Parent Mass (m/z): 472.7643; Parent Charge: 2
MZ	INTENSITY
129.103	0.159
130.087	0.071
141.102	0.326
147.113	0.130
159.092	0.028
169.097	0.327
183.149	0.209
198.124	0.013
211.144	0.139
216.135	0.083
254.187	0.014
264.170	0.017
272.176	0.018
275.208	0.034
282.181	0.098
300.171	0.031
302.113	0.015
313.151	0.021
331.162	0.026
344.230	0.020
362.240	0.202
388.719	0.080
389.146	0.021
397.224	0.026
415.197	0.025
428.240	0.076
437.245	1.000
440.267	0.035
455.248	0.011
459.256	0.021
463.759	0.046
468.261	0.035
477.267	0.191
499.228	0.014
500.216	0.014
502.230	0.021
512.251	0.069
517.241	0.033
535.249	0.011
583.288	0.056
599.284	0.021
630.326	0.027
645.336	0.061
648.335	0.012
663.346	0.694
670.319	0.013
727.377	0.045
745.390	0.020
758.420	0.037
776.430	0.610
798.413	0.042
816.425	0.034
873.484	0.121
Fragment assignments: y1-H2O = 129.103 | y1-NH3 = 130.087 | a2 = 141.102 | y1 = 147.113 | Imm-W = 159.092 | b2 = 169.097 | internal PL-CO = 183.149 | internal SK-H2O = 198.124 | internal PL = 211.144 | internal SK = 216.135 | a3 = 254.187 | b3-H2O = 264.170 | internal LW-CO = 272.176 | y2 = 275.208 | b3 = 282.181 | internal LW = 300.171 | internal WD = 302.113 | internal DSK-H2O = 313.151 | internal DSK = 331.162 | y3-H2O = 344.230 | y3 = 362.240 | y6^2 = 388.719 | internal WDS = 389.146 | internal PLW = 397.224 | internal LWD = 415.197 | y7-H2O^2 = 428.240 | y7^2 = 437.245 | a4 = 440.267 | y4-H2O = 459.256 | p-H2O^2 = 463.759 | b4 = 468.261 | y4 = 477.267 | internal LWDS = 502.230 | internal PLWD = 512.251 | internal WDSK = 517.241 | b5 = 583.288 | internal PLWDS = 599.284 | y5-H2O = 645.336 | y5 = 663.346 | b6 = 670.319 | internal PLWDSK = 727.377 | y6-H2O = 758.420 | y6 = 776.430 | b7 = 798.413 | y7 = 873.484
Possible sequences:
1) APLWDSKK - 0.99
PTMs: none
Precursor error: +1.4 ppm
Cleavages seen: 7 of 7
Order not shown by the fragments: none

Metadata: Source organism: Homo sapiens. Precursors were fragmented using HCD.